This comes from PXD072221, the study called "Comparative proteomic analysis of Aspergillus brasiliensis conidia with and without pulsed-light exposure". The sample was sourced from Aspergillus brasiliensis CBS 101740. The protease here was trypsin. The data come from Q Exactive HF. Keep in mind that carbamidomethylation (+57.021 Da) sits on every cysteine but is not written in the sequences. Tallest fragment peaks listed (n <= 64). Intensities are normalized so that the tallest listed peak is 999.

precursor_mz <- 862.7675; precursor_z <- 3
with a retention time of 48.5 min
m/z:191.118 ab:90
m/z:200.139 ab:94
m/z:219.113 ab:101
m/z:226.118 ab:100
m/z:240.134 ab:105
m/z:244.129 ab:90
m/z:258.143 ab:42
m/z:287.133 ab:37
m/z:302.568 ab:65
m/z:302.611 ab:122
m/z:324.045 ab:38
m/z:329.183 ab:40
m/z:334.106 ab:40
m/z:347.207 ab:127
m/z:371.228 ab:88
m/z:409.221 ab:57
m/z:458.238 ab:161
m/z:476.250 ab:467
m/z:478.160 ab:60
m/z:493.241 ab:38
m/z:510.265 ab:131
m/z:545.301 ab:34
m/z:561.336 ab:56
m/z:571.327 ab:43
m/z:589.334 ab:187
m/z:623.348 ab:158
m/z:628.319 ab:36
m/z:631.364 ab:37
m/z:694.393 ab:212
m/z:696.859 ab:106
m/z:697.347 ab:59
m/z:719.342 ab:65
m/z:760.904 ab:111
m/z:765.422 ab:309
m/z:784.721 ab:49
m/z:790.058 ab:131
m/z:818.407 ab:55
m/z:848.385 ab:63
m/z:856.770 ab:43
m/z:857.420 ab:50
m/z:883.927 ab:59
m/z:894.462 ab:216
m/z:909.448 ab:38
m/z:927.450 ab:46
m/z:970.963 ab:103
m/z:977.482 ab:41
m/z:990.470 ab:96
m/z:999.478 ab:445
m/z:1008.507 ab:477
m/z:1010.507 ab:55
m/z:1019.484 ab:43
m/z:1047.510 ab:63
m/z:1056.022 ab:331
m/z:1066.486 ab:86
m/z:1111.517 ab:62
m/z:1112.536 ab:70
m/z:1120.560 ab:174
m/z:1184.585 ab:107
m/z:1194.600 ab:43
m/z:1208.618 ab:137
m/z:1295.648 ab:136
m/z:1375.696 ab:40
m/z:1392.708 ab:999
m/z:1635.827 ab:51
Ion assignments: 191.118 [a2], 200.139 [internal-AK], 219.113 [b2], 240.134 [internal-KE-H2O], 244.129 [internal-DK], 258.143 [internal-KE], 329.183 [internal-AKE], 334.106 [internal-SMD], 347.207 [b3], 371.228 [internal-KEI], 409.221 [y3], 458.238 [b4-H2O], 476.250 [b4], 493.241 [y4-NH3], 510.265 [y4], 561.336 [a5], 571.327 [b5-H2O], 589.334 [b5], 623.348 [y5], 694.393 [y6], 696.859 [y13^2+], 760.904 [y14^2+], 765.422 [y7], 790.058 [y22^3+], 818.407 [y15^2+], 856.770 [precursor-H2O^3+], 883.927 [y16^2+], 894.462 [y8], 927.450 [y17^2+], 970.963 [y18^2+], 990.470 [y19-H2O^2+], 999.478 [y19^2+], 1008.507 [y9], 1047.510 [y20-NH3^2+], 1056.022 [y20^2+], 1066.486 [b10], 1120.560 [y21^2+], 1184.585 [y22^2+], 1194.600 [b11], 1208.618 [y11], 1295.648 [y12], 1375.696 [y13-NH3], 1392.708 [y13], 1635.827 [y15]
Possible peptides:
- FAKEIGSSMDKPSSINEAAITSFR (almost certain, 99%)
Modified residues: none
Monoisotopic mass: 2585.2796 Da
Bond coverage: 19 of 23
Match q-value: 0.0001
Protein match: Phosphatidylserine decarboxylase (ASPBRDRAFT_49221, A0A1L9U396)
Protein's organism: Aspergillus brasiliensis
Precursor neutral mass: 2585.281 Da